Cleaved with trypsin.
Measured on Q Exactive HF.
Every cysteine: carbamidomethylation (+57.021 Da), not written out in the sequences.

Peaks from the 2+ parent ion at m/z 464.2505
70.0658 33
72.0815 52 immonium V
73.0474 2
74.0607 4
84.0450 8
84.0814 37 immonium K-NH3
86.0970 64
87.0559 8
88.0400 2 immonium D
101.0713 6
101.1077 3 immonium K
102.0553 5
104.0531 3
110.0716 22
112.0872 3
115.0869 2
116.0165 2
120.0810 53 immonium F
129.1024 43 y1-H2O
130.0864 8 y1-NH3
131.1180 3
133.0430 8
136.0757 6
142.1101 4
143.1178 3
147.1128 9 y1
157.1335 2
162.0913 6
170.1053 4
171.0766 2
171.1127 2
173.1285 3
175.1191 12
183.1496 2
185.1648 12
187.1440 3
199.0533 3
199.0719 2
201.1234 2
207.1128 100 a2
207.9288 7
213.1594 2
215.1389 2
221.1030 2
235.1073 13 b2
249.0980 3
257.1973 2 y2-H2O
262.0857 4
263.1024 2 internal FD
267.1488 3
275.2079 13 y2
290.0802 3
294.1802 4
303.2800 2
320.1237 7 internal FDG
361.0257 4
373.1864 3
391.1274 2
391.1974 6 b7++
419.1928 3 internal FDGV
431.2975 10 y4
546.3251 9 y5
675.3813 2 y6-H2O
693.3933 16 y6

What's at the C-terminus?
Lysine, symbol K.

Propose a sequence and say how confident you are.
1) SFFDGVKK (prob. 0.99)

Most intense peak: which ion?
Ion: a2. m/z: 207.1128. Corresponds to the first 2 residues (SF), charge 1+, minus CO.

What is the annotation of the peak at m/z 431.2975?
m/z 431.2975 represents y4, namely the last 4 residues (GVKK), charge 1+.

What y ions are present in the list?
y1, y2, y4, y5 and y6.